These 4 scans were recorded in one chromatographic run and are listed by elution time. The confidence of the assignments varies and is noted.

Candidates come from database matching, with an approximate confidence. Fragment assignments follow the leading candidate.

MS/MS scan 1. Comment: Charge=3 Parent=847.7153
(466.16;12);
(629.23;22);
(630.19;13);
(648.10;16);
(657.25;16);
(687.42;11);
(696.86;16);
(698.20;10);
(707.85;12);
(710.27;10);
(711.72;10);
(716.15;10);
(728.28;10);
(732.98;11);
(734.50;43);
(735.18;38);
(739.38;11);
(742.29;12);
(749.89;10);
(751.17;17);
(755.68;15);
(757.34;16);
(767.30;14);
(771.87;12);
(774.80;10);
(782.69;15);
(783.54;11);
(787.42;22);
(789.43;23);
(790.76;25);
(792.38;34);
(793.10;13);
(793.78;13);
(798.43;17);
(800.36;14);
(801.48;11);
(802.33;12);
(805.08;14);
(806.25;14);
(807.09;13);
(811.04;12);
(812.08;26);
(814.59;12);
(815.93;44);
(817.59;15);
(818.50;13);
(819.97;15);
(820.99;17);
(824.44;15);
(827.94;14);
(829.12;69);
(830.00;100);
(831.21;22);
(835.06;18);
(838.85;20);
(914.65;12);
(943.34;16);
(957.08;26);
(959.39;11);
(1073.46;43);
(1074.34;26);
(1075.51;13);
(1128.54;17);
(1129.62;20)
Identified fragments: 466.16 -> y4, 742.29 -> y6 +LY, 1128.54 -> y10, 734.50 -> y13++ +PN(deam)Q, 792.38 -> y14++ +D, 829.12 -> y22+++, 657.25 -> b6, 1073.46 -> b10, 800.36 -> b15++, 957.08 -> b18++ +EAL, 1074.34 -> b10 13C
Candidate sequences:
1) GSIHDFPGFDPN(deam)QDAEALYTAM(ox)K, 45%
2) GSIHDFPGFDPNQ(deam)DAEALYTAM(ox)K, 30%
The site of the modification is ambiguous.

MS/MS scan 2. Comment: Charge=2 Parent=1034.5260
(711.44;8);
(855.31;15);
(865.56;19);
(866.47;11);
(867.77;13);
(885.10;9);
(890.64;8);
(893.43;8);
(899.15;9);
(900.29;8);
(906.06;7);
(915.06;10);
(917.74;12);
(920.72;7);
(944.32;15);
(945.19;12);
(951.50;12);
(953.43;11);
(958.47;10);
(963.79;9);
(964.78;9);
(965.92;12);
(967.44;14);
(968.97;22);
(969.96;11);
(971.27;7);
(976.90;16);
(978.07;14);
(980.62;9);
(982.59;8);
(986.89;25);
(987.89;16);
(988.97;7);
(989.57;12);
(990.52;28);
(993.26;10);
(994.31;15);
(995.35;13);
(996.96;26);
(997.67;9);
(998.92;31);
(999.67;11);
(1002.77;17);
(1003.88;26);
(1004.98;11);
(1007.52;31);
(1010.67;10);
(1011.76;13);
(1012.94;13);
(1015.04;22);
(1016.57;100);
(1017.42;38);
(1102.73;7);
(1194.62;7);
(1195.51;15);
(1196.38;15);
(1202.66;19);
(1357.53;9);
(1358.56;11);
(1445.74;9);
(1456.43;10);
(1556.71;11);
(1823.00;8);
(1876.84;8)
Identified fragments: 865.56 -> y7, 1194.62 -> y10 +DIT, 1357.53 -> y11 +Y, 906.06 -> y16++, 711.44 -> b8, 989.57 -> b10 +YD, 1102.73 -> b11 +I, 1445.74 -> b14 +TNQ, 1823.00 -> b17 +ETF, 1556.71 -> b15-H2O, 1876.84 -> b18-NH3, 866.47 -> y7 13C
Candidate sequences:
1) GAQ(deam)AAIVVYDITNQETFAR, 25%
2) GAQAAIVVYDITN(deam)QETFAR, 20%
3) GAQAAIVVYDITNQ(deam)ETFAR, 15%
The site of the modification is ambiguous.

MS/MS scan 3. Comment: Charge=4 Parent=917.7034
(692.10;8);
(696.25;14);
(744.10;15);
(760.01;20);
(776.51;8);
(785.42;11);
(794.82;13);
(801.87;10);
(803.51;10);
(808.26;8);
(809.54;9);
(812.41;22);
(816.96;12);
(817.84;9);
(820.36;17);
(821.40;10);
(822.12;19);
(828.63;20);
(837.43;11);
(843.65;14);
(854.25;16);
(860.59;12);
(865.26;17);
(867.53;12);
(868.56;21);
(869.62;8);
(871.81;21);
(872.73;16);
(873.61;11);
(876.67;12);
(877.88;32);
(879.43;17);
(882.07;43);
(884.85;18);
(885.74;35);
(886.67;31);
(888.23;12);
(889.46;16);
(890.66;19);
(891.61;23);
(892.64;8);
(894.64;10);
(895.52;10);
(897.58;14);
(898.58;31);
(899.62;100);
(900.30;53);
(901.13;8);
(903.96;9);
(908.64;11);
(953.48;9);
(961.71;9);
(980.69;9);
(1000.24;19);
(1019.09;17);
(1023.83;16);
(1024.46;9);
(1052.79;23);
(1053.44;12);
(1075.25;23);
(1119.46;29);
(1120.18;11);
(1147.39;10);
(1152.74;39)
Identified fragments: 696.25 -> y6, 1075.25 -> y19++, 809.54 -> y7 or y21+++
Candidate sequences:
1) VLVSLSAGGRDEGNYLDDALVRQDAQDLYEAGEK selected as M+1, 35%
2) VLVSLSAGGRDEGNYLDDALVRQDAQ(deam)DLYEAGEK, 25%
3) VLVSLSAGGRDEGNYLDDALVRQ(deam)DAQDLYEAGEK, 15%

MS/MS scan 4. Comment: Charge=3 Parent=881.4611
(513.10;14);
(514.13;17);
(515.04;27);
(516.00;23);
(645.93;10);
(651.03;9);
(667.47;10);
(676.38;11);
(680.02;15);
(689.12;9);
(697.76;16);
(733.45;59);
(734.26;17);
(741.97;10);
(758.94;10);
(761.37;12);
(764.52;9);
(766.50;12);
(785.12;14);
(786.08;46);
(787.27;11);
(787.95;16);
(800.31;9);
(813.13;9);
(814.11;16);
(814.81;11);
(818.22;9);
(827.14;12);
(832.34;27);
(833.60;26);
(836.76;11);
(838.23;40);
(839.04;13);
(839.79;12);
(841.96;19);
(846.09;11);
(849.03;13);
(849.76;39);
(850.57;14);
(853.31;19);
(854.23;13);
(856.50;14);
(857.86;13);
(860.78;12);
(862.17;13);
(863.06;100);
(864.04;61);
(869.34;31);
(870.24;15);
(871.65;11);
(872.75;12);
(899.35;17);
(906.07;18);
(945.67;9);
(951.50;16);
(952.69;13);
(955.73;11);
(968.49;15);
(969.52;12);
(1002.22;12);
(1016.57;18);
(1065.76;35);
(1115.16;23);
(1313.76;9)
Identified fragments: 676.38 -> y6, 733.45 -> y7 +G, 832.34 -> y8 +V, 945.67 -> y9 +L, 1016.57 -> y10 +A, 838.23 -> y16++, 1065.76 -> y20++, 1115.16 -> y21++ +V, 513.10 -> b6, 869.34 -> b9 +EVQ, 968.49 -> b10 +V, 764.52 -> b15++, 814.11 -> b16++ +V, 849.76 -> b17++ +A, 906.07 -> b18++ +L, 955.73 -> b19++ +V, 951.50 -> y18++ or b10-NH3, 734.26 -> y7 13C, 870.24 -> b9 13C
Candidate sequences:
1) SPTGAVEVQVPEDPVVALVGTDATLR and a sodium ion in place of a proton (+21.982 Da), position not fixed by the fragments, 40%

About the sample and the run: Tissue enzymatic digestion, serial (ultra)centrifugation, iodixanol density-gradient EV isolation; peptides on Easy-nLC1000 with C18 trap and EASY-Spray column, 90 min gradient, Orbitrap Fusion Lumos, CID ion-trap MS/MS, iodixanol mass excluded. Experimental condition: organism: Homo sapiens; material: aortic valve tissue extracellular vesicles. Digestion protease: trypsin. Recorded with CID fragmentation (instrument: Orbitrap Fusion Lumos). Expect fragment mass errors of up to 0.5 m/z.